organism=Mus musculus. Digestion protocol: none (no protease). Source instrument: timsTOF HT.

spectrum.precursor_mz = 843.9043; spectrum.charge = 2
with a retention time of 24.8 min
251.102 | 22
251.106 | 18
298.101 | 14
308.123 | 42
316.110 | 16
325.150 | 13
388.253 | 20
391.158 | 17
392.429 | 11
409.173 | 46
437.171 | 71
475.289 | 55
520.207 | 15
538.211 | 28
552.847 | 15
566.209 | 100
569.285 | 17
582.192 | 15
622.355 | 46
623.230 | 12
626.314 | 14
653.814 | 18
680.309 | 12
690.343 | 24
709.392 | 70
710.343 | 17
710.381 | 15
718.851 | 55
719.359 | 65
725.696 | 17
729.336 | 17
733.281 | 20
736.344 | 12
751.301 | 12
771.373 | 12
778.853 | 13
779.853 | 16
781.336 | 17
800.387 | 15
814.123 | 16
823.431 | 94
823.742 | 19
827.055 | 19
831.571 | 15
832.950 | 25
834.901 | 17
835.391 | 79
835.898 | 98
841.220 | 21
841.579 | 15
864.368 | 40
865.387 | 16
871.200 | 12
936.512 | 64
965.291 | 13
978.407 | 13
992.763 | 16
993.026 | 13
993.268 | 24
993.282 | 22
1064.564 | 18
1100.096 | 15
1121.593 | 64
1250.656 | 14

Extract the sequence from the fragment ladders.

Precursor (2+) at m/z 843.9043: neutral mass 1685.794 Da.

y ions read from the C-terminal end; the starting point is water plus a proton (19.018):
y ion 388.253: +369.235 = residues left unassigned
y ion 475.289: +87.036 = S
y ion 622.355: +147.066 = F
y ion 709.392: +87.037 = S
y ion 823.431: +114.039 = N
y ion 936.512: +113.081 = L/I
y ion 1064.564: +128.052 = Q
y ion 1121.593: +57.029 = G
Delta (MH+ - last y): 565.21 = residues left unassigned

The b-ion series, read from the N-terminus, with a start of 1.007 (one proton):
b2 251.102: +250.095 = a gap consistent with C + F, or S + Y
b3 308.123: +57.021 = G
b4 437.171: +129.048 = E
b5 566.209: +129.038 = E
b6 623.230: +57.021 = G
b7 751.301: +128.071 = Q
b8 864.368: +113.067 = L/I
b9 978.407: +114.039 = N

Sequence with mass gaps: (250.095 Da)GEEGQLNSFS(369.235 Da). L = Leu or Ile.

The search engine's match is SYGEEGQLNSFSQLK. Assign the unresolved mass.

Gap 250.095 -> SY (250.095)
Gap 369.235 -> QLK (369.238)
Peptide mass: 1685.790 Da (calculated).

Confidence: very strong
Identified fragments: 251.10 b2, 308.12 b3, 388.25 y3, 409.17 a4, 437.17 b4, 475.29 y4, 538.21 a5, 566.21 b5, 622.36 y5, 623.23 b6, 690.34 y12 2+, 709.39 y6, 710.34 y13-NH3 2+, 718.85 y13 2+, 719.36 y13 2+ 13C, 733.28 b7-H2O, 751.30 b7, 800.39 y14 2+, 823.43 y7, 834.90 p-H2O 2+, 835.39 p-NH3 2+, 835.90 p-NH3 2+ 13C, 864.37 b8, 936.51 y8, 978.41 b9, 1064.56 y9, 1121.59 y10, 1250.66 y11